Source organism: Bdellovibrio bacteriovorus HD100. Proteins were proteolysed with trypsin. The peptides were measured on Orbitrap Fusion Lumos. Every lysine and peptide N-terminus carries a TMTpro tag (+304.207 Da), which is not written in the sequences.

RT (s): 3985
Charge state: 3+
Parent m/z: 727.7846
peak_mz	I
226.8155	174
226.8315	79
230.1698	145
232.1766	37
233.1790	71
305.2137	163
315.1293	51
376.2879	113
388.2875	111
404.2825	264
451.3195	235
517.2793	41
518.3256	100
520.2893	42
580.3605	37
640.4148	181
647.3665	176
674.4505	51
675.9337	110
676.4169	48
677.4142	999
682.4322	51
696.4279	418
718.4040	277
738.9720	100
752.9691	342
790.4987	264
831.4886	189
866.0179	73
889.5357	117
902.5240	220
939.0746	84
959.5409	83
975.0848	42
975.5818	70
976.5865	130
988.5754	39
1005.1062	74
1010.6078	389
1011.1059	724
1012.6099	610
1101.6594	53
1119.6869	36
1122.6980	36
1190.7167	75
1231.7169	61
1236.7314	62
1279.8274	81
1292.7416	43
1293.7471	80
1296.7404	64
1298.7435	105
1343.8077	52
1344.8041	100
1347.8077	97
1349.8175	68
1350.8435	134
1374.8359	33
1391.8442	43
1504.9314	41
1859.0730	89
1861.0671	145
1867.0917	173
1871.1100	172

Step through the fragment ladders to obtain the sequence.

Neutral mass 2180.332 Da (precursor m/z 727.7846, 3+).

y ladder, starting at 19.018 for water plus a proton, read from the C-terminus:
y1 451.3195: +432.3017 = K(+304.21)
y2 580.3605: +129.0410 = E
y3 677.4142: +97.0537 = P
y4 790.4987: +113.0845 = L/I
y6 1279.8274: +489.3287 = a mass that would fit G + K(+304.21)
Interval from the last y ion to the full peptide (MH+): 901.51 = an unread stretch

b series, N-terminal residue first, counted from a proton (1.007):
b1 404.2825: +403.2752 = V with the terminal +304.21
b2 518.3256: +114.0431 = N
b3 647.3665: +129.0409 = E
b4 718.4040: +71.0375 = A
b5 831.4886: +113.0846 = L/I
b6 902.5240: +71.0354 = A
b7 959.5409: +57.0169 = G
b8 1391.8442: +432.3033 = K(+304.21)
b9 1504.9314: +113.0872 = L/I
Delta mass, final b ion to full peptide (MH+ minus water): 658.40 = an unread stretch

Matched to VNEALAGKLPEK, 2180.335 Da calc. Telling L from I takes more than these masses.

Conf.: confident, 99%
Marked peaks: y1 at 451.3195, y2 at 580.3605, y3 at 677.4142, y4 at 790.4987, y6 at 1279.8274, y6^2 at 640.4148, y7^2 at 675.9337, y11^2 at 889.5357, b1 at 404.2825, b2 at 518.3256, b3 at 647.3665, b4 at 718.4040, b5 at 831.4886, b6 at 902.5240, b7 at 959.5409, b8 at 1391.8442, b8^2 at 696.4279, b9 at 1504.9314, b9^2 at 752.9691, b11^2 at 866.0179, a1 at 376.2879, internal NEA at 315.1293, internal LAGK at 674.4505, intact tag at 305.2137